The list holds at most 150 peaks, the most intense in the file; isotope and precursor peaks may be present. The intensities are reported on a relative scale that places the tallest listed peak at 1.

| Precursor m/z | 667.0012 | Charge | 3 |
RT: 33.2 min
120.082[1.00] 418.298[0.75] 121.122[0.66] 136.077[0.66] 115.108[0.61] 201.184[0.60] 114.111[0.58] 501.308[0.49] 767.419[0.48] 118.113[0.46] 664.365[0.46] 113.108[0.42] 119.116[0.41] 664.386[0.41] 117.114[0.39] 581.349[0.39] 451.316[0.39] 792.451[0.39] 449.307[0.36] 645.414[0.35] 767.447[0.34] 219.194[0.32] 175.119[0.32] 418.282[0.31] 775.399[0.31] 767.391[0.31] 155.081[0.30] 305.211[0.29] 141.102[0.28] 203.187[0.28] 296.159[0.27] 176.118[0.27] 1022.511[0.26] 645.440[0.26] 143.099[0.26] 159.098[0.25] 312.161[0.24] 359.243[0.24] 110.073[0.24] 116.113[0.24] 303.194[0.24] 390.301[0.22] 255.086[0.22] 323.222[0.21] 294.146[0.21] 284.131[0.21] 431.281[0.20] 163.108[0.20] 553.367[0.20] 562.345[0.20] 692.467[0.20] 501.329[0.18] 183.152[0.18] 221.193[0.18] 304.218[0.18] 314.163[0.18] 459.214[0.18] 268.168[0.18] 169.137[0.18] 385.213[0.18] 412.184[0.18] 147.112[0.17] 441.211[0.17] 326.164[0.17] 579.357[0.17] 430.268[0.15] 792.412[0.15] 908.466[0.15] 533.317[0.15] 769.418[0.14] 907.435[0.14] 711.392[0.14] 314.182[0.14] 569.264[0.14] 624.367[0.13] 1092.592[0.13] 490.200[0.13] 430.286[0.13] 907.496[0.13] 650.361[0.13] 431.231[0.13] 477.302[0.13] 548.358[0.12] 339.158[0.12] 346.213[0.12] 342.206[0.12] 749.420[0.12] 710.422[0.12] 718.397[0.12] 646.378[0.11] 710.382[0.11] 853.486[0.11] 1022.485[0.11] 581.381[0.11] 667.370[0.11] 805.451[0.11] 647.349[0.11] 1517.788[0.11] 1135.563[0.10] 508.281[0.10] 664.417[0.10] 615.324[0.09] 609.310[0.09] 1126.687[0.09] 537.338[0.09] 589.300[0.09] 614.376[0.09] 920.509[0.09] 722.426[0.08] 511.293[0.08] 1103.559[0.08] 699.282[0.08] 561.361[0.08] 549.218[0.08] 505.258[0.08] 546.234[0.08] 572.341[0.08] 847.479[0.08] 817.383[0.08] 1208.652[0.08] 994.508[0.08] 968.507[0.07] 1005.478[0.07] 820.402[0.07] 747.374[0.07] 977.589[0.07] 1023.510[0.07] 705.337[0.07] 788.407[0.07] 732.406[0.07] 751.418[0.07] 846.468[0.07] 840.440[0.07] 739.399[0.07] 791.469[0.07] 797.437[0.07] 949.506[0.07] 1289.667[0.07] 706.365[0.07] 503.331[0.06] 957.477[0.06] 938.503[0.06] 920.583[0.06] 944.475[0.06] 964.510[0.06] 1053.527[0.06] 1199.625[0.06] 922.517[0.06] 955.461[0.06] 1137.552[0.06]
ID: [iTRAQ8plex]-LYEGPLDDQYAAAIR
Posterior probability: 0.99
Error: -27.4 ppm
Share of listed intensity explained: 37%
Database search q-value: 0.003
Neutral mass: 1997.982 Da
Cleavage: one end was not made by the enzyme
Residues the ladder does not order: A13-I14
Peak assignments: 175.119 [y1], 359.243 [y3], 430.286 [y4], 501.308 [y5], 664.386 [y6], 792.451 [y7], 907.435 [y8], 1022.485 [y9], 1135.563 [y10], 1289.667 [y12], 418.298 [b1], 581.349 [b2], 710.422 [b3], 767.419 [b4], 977.589 [b6], 1092.592 [b7], 342.206 [y3-NH3], 647.349 [y6-NH3], 775.399 [y7-NH3], 1005.478 [y9-NH3], 749.420 [b4-H2O], 846.468 [b5-H2O], 390.301 [a1], 553.367 [a2], 268.168 [internal GPL], 569.264 [internal PLDDQ], 136.077 [imm. Y], 305.211 [intact tag], 113.108 [reporter ion], 114.111 [reporter ion], 115.108 [reporter ion], 116.113 [reporter ion], 117.114 [reporter ion], 118.113 [reporter ion], 119.116 [reporter ion], 121.122 [reporter ion]

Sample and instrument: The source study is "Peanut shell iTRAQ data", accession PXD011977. Species sampled: Arachis hypogaea. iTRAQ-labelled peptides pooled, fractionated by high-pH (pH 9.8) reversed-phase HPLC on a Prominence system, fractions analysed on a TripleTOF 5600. Recorded for this sample: run type: fraction series; material: shell; extract: high-pH reversed-phase peptide fraction; itraq channels: mixed treatment conditions. Enzyme: trypsin. These spectra were measured on TripleTOF 5600.